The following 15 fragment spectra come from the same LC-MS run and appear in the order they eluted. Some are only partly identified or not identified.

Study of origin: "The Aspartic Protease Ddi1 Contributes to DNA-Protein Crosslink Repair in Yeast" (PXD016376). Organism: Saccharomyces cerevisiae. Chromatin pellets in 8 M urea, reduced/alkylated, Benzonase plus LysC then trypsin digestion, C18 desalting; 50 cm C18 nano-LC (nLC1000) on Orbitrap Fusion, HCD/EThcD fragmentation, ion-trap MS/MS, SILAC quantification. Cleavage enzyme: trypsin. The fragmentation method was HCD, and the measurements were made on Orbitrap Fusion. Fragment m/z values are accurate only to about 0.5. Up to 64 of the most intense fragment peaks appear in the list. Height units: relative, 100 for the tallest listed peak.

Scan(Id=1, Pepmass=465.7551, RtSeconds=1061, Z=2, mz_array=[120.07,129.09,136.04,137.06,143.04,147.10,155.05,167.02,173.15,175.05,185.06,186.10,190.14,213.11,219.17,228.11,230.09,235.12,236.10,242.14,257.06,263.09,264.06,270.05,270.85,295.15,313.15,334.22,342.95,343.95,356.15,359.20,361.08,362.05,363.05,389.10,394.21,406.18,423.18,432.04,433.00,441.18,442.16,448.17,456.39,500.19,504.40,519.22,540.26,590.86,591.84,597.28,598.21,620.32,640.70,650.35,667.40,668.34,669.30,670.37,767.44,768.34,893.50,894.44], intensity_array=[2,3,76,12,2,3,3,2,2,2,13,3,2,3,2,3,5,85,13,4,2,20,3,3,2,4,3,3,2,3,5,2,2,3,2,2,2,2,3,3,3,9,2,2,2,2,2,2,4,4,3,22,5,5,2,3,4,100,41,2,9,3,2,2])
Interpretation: YVAGVQQR(+10.01)
Reliability: 0.99
Could also be: nothing close
Mods: a heavy SILAC label on R8 | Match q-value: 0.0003 | Source protein: Proteasome subunit alpha type-4 (PRE6, P40303) | Protein's organism: Saccharomyces cerevisiae
Peak identities: 668.34 = y6; 235.12 = a2; 669.30 = y6 13C; 597.28 = y5; 263.09 = b2; 185.06 = y1; 767.44 = y7; 441.18 = y3; 598.21 = y5 13C; 295.15 = y2-H2O; 540.26 = y4; 768.34 = y7 13C; 334.22 = b3; 650.35 = y6-H2O; 423.18 = y3-H2O; 313.15 = y2; 442.16 = y3 13C

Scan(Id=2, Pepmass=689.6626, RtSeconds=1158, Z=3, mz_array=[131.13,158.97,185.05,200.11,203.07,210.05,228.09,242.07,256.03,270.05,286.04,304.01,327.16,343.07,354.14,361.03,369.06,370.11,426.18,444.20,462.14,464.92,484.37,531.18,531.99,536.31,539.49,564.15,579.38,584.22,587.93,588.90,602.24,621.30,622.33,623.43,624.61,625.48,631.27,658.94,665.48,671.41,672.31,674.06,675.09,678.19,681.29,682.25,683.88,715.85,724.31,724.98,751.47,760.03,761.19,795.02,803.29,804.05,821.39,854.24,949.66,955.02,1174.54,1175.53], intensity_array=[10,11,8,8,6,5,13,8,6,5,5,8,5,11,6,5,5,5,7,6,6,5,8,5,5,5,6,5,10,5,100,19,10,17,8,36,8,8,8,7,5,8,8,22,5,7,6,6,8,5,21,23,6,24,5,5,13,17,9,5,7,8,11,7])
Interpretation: GTSDTSATTAPGAQTVHNQGR(+10.01)
Reliability: 0.99
Could also be: nothing close
Mods: a heavy SILAC label on R21 | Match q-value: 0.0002 | Source protein: Protein SAN1 (SAN1, P22470) | Protein's organism: Saccharomyces cerevisiae
Peak identities: 587.93 = y11²⁺; 623.43 = y12²⁺; 760.03 = y15²⁺; 674.06 = y13²⁺; 724.31 = y14²⁺ or b16²⁺; 621.30 = y5; 228.09 = b3-H2O; 803.29 = y16²⁺; 343.07 = b4-H2O; 1174.54 = y11; 158.97 = b2; 131.13 = a2; 602.24 = b7-H2O; 821.39 = y7; 683.88 = p-H2O³⁺; 484.37 = y4; 242.07 = y2; 185.05 = y1; 622.33 = y5 13C; 955.02 = y19²⁺; 1175.53 = y11 13C; 539.49 = y10²⁺; 462.14 = b5; 531.18 = b6-H2O; 361.03 = b4

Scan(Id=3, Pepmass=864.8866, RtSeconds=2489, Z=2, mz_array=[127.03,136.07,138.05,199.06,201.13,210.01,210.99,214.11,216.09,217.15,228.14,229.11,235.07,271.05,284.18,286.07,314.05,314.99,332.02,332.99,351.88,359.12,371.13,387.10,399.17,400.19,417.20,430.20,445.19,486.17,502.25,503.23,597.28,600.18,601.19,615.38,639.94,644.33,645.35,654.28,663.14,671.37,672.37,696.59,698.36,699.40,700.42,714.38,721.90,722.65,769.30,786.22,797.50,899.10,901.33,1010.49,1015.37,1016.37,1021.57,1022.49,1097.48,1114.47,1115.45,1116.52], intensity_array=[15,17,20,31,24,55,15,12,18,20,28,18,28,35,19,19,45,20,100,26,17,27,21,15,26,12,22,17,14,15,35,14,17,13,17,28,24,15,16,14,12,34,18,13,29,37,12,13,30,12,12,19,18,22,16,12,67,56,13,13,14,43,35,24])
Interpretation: DTDIGLVNDDANSDEK(+8.01)
Reliability: 0.99
Could also be: nothing close
Mods: a heavy SILAC label on K16 | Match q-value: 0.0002 | Source protein: Multiple RNA-binding domain-containing protein 1 (MRD1, Q06106) | Protein's organism: Saccharomyces cerevisiae
Peak identities: 332.02 = b3; 1015.37 = y9; 314.05 = b3-H2O; 1114.47 = y10; 699.40 = y13²⁺; 502.25 = b5; 1115.45 = y10 13C; 671.37 = y6; 199.06 = b2-H2O; 615.38 = b6; 399.17 = y3; 417.20 = a4; 217.15 = b2; 138.05 = y1-NH3; 786.22 = y7; 284.18 = y2; 672.37 = y6 13C; 597.28 = b6-H2O; 901.33 = y8; 486.17 = y4; 1097.48 = y10-NH3; 445.19 = b4; 503.23 = b5 13C; 654.28 = y6-NH3; 714.38 = b7; 600.18 = y5; 769.30 = y7-NH3

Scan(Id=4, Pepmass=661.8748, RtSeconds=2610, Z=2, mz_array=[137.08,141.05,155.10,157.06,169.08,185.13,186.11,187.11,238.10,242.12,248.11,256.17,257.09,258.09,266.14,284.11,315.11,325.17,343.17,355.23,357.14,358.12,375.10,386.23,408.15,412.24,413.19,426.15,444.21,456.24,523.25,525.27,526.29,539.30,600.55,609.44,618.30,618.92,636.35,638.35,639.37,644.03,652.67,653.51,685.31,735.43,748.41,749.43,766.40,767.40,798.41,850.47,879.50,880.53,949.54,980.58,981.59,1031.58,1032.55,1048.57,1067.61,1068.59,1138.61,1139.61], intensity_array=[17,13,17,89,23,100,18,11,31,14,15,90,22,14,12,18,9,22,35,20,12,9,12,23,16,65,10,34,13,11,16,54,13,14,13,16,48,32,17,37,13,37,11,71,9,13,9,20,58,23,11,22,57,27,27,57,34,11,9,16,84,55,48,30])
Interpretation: SPASTIQILGAEK(+8.01)
Reliability: 0.99
Could also be: nothing close
Mods: a heavy SILAC label on K13 | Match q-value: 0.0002 | Source protein: Nucleolar protein 58 (NOP58, Q12499) | Protein's organism: Saccharomyces cerevisiae
Peak identities: 185.13 = b2; 256.17 = b3; 157.06 = a2; 1067.61 = y10; 412.24 = y4; 766.40 = y7; 980.58 = y9; 879.50 = y8; 1068.59 = y10 13C; 525.27 = y5; 618.30 = y12²⁺; 1138.61 = y11; 638.35 = y6; 343.17 = b4; 981.59 = y9 13C; 426.15 = b5-H2O; 238.10 = b3-H2O; 1139.61 = y11 13C; 880.53 = y8 13C; 767.40 = y7 13C; 325.17 = b4-H2O; 355.23 = y3; 749.43 = y7-NH3; 284.11 = y2; 155.10 = y1; 137.08 = y1-H2O; 539.30 = b6-H2O; 639.37 = y6 13C; 526.29 = y5 13C; 444.21 = b5; 266.14 = y2-H2O; 798.41 = b8; 413.19 = y4 13C; 685.31 = b7; 315.11 = a4; 748.41 = y7-H2O

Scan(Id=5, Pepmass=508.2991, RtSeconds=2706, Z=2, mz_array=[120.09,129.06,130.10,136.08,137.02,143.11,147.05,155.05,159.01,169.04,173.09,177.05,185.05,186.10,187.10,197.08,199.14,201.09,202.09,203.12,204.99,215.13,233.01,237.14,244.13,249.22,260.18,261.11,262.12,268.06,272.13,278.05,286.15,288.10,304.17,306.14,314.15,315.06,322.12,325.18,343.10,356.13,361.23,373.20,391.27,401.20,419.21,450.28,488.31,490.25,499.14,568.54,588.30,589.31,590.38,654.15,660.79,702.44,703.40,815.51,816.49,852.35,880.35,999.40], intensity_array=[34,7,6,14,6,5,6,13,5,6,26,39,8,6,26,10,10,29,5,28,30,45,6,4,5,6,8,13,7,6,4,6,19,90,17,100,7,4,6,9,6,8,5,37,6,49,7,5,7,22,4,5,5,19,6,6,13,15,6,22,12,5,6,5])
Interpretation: AELLTYGLK(+8.01)
Reliability: 0.99
Could also be: nothing close
Mods: a heavy SILAC label on K9 | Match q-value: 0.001 | Source protein: Flavin carrier protein 2 (FLC2, P39719) | Protein's organism: Saccharomyces cerevisiae
Peak identities: 201.09 = b2; 173.09 = a2; 815.51 = y7; 589.31 = y5; 286.15 = a3; 702.44 = y6; 136.08 = Y immonium; 155.05 = y1; 816.49 = y7 13C; 325.18 = y3; 314.15 = b3; 488.31 = y4; 590.38 = y5 13C; 703.40 = y6 13C

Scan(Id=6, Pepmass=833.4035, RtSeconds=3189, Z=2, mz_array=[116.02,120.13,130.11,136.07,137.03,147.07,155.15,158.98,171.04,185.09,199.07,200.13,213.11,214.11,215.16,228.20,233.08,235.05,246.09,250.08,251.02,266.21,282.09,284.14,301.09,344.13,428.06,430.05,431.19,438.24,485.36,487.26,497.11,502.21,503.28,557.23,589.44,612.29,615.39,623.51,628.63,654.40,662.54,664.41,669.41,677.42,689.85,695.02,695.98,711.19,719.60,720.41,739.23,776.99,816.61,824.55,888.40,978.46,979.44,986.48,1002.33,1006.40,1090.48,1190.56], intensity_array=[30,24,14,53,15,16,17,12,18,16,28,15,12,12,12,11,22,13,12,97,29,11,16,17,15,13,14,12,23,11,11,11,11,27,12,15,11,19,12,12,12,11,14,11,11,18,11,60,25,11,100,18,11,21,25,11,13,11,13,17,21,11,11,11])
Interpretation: NYPTTSNSWLAFEK(+8.01)
Reliability: 0.99
Could also be: nothing close
Mods: a heavy SILAC label on K14 | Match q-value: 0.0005 | Source protein: Midasin (MDN1, Q12019) | Protein's organism: Saccharomyces cerevisiae
Peak identities: 250.08 = a2; 695.02 = y12²⁺; 136.07 = Y immonium; 502.21 = y4; 120.13 = F immonium; 431.19 = y3; 1002.33 = y8; 284.14 = y2; 155.15 = y1; 888.40 = y7; 615.39 = y5; 158.98 = W immonium; 503.28 = y4 13C; 824.55 = p-H2O²⁺; 1190.56 = y10

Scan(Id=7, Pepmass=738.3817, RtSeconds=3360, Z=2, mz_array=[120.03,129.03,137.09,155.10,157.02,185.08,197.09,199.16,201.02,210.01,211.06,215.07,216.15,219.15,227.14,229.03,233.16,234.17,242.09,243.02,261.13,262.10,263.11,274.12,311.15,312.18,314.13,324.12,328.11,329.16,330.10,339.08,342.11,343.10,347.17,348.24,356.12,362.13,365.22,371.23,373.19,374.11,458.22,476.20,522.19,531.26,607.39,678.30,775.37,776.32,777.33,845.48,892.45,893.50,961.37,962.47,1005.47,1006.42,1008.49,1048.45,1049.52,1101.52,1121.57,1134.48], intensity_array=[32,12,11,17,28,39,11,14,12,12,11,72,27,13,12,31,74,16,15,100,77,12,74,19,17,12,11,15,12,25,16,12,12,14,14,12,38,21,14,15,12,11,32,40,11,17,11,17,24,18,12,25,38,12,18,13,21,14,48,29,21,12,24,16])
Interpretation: EIVEIDVATYGMK(+8.01)
Reliability: 0.99
Could also be: nothing close
Mods: a heavy SILAC label on K13 | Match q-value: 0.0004 | Source protein: Protein arginine N-methyltransferase 2 (RMT2, Q03305) | Protein's organism: Saccharomyces cerevisiae
Peak identities: 243.02 = b2; 215.07 = a2; 892.45 = y8; 1005.47 = y9; 678.30 = y6; 155.10 = y1; 1134.48 = y10; 324.12 = b3-H2O; 1006.42 = y9 13C; 343.10 = y3; 893.50 = y8 13C; 342.11 = b3; 137.09 = y1-H2O; 607.39 = y5; 314.13 = a3

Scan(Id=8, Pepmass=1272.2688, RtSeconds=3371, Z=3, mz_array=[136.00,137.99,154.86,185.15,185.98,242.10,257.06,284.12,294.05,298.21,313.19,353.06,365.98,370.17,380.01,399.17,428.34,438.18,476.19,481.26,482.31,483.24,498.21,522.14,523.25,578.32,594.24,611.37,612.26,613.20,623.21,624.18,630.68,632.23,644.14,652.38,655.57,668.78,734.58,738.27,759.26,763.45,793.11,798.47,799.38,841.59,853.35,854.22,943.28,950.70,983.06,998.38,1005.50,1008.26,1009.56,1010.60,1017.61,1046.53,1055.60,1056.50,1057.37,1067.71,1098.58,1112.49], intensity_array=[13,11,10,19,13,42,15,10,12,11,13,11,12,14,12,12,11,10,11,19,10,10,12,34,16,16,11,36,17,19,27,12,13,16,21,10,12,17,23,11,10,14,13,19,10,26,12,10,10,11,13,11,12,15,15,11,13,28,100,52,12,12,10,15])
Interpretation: IQAGQLGLDDNDVPGPLPDTDSKPSSQSQNDTPMFK isolated at M+2
Reliability: 0.60
Could also be: IQAGQLGLDDNDVPGPLPDTDSKPSSQSQN(+0.98)DTPMFK isolated at M+1 - 0.20; IQAGQLGLDDN(+0.98)DVPGPLPDTDSKPSSQSQNDTPMFK isolated at M+1 - 0.05
Source protein: Nucleoporin POM34 (POM34, Q12445) | Protein's organism: Saccharomyces cerevisiae
Peak identities (first sequence): 1055.60 = y19²⁺; 242.10 = b2; 611.37 = b6; 522.14 = y4; 623.21 = y5; 841.59 = y15²⁺; 481.26 = b5-NH3; 612.26 = b6 13C; 523.25 = y4 13C; 370.17 = b4; 763.45 = b8-H2O; 313.19 = b3; 498.21 = b5; 624.18 = y5 13C; 294.05 = y2; 594.24 = b6-NH3; 738.27 = y6; 353.06 = b4-NH3

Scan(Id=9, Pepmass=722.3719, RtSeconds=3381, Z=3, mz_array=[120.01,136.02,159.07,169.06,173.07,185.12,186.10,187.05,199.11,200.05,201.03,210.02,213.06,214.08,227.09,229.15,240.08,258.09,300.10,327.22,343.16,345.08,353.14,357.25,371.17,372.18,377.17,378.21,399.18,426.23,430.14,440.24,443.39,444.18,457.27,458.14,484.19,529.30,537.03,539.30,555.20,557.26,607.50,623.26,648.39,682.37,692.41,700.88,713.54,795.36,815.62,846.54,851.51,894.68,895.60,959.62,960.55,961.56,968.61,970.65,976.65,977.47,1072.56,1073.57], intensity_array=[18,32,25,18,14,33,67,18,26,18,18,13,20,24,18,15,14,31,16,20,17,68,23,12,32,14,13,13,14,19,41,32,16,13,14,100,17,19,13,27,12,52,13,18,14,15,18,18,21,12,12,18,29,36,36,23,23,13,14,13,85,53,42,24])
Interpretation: NVYSATELHDHLMVLLGSR(+10.01)
Reliability: 0.30
Could also be: nothing close
Peak identities: 976.65 = y17²⁺; 186.10 = a2; 430.14 = y11³⁺; 894.68 = y16²⁺; 185.12 = y1; 136.02 = Y immonium; 851.51 = y15²⁺; 214.08 = b2; 700.88 = y12²⁺; 377.17 = b3; 555.20 = y5

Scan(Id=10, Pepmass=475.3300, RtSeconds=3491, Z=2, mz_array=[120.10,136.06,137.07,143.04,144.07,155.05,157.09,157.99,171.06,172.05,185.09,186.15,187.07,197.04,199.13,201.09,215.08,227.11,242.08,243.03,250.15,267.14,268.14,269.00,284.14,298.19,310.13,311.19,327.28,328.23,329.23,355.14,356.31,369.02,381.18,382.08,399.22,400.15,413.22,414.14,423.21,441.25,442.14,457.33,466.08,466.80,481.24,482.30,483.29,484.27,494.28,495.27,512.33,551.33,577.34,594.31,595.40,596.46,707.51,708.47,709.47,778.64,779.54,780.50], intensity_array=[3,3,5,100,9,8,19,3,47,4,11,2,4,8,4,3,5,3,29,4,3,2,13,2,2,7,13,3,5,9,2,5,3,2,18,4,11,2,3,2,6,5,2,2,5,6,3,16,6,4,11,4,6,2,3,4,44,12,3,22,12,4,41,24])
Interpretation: GLAIITILK(+8.01)
Reliability: 0.99
Could also be: nothing close
Mods: a heavy SILAC label on K9 | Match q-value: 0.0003 | Source protein: LAS seventeen-binding protein 3 (LSB3, P43603) | Protein's organism: Saccharomyces cerevisiae
Peak identities: 143.04 = a2; 171.06 = b2; 595.40 = y5; 779.54 = y7; 242.08 = b3; 780.50 = y7 13C; 708.47 = y6; 381.18 = y3; 482.30 = y4; 268.14 = y2; 596.46 = y5 13C; 709.47 = y6 13C; 155.05 = y1; 298.19 = y5²⁺; 483.29 = y4 13C; 137.07 = y1-H2O; 355.14 = b4; 382.08 = y3 13C; 250.15 = y2-H2O; 577.34 = y5-H2O; 551.33 = b6-H2O

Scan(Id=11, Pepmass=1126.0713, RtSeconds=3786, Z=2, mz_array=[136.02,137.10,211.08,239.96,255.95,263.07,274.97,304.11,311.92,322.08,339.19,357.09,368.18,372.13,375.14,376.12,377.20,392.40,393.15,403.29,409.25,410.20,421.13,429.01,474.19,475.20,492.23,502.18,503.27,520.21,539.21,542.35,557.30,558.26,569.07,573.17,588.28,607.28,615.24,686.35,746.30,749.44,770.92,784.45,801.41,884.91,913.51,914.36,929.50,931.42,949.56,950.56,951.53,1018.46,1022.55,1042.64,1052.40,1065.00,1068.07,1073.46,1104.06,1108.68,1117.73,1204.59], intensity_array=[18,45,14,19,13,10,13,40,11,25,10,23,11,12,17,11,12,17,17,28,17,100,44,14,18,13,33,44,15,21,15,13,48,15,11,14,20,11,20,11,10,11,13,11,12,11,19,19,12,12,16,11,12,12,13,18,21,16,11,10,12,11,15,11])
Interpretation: YGTVVIADEVYQENIFPGTK(+8.01)
Reliability: 0.90
Could also be: nothing close
Mods: a heavy SILAC label on K20 | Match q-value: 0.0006 | Source protein: Alanine aminotransferase, mitochondrial (ALT1, P52893) | Protein's organism: Saccharomyces cerevisiae
Peak identities: 410.20 = y4; 557.30 = y5; 137.10 = y1-H2O; 421.13 = b4; 502.18 = b5-H2O; 304.11 = b3-H2O; 492.23 = a5; 322.08 = b3; 520.21 = b5; 615.24 = b6-H2O; 913.51 = y8; 393.15 = a4 or y4-NH3; 539.21 = y5-H2O; 503.27 = b5-H2O 13C; 558.26 = y5 13C; 801.41 = b8-H2O; 784.45 = y7; 1204.59 = y10; 686.35 = b7-H2O

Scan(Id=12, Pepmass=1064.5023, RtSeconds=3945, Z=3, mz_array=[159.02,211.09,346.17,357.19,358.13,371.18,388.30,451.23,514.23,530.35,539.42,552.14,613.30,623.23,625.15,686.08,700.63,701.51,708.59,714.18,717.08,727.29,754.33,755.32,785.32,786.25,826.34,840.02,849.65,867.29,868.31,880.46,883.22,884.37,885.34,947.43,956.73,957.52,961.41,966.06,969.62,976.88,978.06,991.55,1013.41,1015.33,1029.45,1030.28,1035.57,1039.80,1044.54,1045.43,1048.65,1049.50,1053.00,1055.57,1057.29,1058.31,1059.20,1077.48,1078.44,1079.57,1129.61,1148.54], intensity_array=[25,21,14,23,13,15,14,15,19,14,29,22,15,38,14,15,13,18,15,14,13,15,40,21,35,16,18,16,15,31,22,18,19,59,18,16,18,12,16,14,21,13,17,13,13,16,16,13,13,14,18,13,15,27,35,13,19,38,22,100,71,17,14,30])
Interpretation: VREEVGDVC(+57.02)INELDNWNAPLIMATC(+57.02)GSK isolated at M+1
Reliability: 0.60
Could also be: VREEVGDVC(+57.02)INELDN(+0.98)WNAPLIMATC(+57.02)GSK - 0.15; VREEVGDVC(+57.02)INELDNWN(+0.98)APLIMATC(+57.02)GSK - 0.10; VREEVGDVC(+57.02)IN(+0.98)ELDNWNAPLIMATC(+57.02)GSK - 0.05
Source protein: DNA-directed RNA polymerase III subunit RPC1 (RPO31, P04051) | Protein's organism: Saccharomyces cerevisiae
Peak identities (first sequence): 1077.48 = y10; 1078.44 = y10 13C; 884.37 = b8; 754.33 = y7; 1058.31 = p-H2O³⁺; 623.23 = y6; 785.32 = b7; 867.29 = y8; 1148.54 = y11; 539.42 = y10²⁺; 159.02 = W immonium; 357.19 = a3; 552.14 = y5; 755.32 = y7 13C; 514.23 = b4; 885.34 = b8 13C; 1044.54 = b9; 786.25 = b7 13C; 613.30 = b5; 451.23 = y4; 1045.43 = b9 13C

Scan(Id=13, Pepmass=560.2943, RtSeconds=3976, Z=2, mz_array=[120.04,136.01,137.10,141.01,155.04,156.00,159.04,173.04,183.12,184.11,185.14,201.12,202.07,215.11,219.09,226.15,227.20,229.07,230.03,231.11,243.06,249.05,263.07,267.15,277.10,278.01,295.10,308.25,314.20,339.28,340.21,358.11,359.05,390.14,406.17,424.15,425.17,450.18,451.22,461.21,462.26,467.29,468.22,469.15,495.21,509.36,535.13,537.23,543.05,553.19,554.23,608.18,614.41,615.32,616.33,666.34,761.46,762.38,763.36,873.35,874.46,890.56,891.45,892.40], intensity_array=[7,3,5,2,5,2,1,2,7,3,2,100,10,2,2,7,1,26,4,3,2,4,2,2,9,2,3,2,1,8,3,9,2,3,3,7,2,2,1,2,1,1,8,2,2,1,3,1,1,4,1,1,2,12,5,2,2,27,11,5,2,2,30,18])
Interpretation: DLEFFELAK(+8.01)
Reliability: 0.99
Could also be: nothing close
Mods: a heavy SILAC label on K9 | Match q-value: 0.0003 | Source protein: Protein N-terminal and lysine N-methyltransferase EFM7 (NNT1, Q05874) | Protein's organism: Saccharomyces cerevisiae
Peak identities: 201.12 = a2; 891.45 = y7; 762.38 = y6; 229.07 = b2; 892.40 = y7 13C; 615.32 = y5; 763.36 = y6 13C; 358.11 = b3; 468.22 = y4; 339.28 = y3; 120.04 = F immonium; 226.15 = y2; 155.04 = y1; 873.35 = y7-H2O; 137.10 = y1-H2O; 616.33 = y5 13C; 308.25 = y5²⁺; 469.15 = y4 13C; 359.05 = b3 13C

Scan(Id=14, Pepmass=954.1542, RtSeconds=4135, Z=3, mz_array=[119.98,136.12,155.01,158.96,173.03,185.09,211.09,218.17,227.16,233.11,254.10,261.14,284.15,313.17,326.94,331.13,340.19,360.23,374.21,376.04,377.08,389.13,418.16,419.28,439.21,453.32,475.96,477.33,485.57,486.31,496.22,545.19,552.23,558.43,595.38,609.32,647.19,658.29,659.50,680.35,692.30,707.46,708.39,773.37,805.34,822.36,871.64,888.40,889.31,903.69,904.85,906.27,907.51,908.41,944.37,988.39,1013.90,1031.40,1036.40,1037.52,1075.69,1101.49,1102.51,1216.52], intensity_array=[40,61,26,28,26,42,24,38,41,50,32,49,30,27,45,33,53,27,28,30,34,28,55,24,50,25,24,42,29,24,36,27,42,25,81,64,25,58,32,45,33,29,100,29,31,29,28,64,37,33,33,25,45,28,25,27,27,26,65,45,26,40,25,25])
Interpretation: RTSSILNESIDPYLSFEFNDISIAK isolated at M+1
Reliability: 0.99
Could also be: nothing close
Mods: none | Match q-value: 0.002 | Source protein: Tricalbin-1 (TCB1, Q12466) | Protein's organism: Saccharomyces cerevisiae
Peak identities: 1036.40 = y9; 136.12 = Y immonium; 658.29 = b6; 418.16 = y4; 1037.52 = y9 13C; 907.51 = y8; 1101.49 = b10 or y19²⁺; 119.98 = F immonium; 218.17 = y2; 331.13 = y3; 692.30 = y12²⁺; 822.36 = y14²⁺; 908.41 = y8 13C; 545.19 = b5; 988.39 = b9; 313.17 = y3-H2O; 173.03 = b3²⁺; 1216.52 = b11

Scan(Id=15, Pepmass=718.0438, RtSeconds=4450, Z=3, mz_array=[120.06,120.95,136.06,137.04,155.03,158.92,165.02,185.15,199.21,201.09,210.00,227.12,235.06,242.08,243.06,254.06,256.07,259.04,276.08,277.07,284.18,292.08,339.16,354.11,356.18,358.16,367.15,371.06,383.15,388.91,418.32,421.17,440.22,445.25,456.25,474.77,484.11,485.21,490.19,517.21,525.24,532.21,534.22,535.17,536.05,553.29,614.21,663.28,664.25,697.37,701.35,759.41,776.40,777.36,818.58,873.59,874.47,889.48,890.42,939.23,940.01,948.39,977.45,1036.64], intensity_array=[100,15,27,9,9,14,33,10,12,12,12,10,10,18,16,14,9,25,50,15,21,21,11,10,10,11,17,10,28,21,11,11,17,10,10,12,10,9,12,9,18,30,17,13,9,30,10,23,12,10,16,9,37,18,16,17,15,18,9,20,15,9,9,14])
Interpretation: FQLQNQLEDFILELEHK(+8.01)
Reliability: 0.99
Could also be: nothing close
Mods: a heavy SILAC label on K17 | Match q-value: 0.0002 | Source protein: Protein MLP2 (MLP2, P40457) | Protein's organism: Saccharomyces cerevisiae
Peak identities: 120.06 = F immonium; 276.08 = b2; 776.40 = y6; 259.04 = b2-NH3 or b4²⁺; 663.28 = y5; 292.08 = y2; 939.23 = y15²⁺; 777.36 = y6 13C; 889.48 = y7; 534.22 = y4; 818.58 = y13²⁺; 1036.64 = y8; 664.25 = y5 13C; 421.17 = y3; 697.37 = y11²⁺; 445.25 = y7²⁺; 614.21 = b5-NH3; 155.03 = y1; 759.41 = b6 or y6-NH3; 517.21 = b4; 890.42 = y7 13C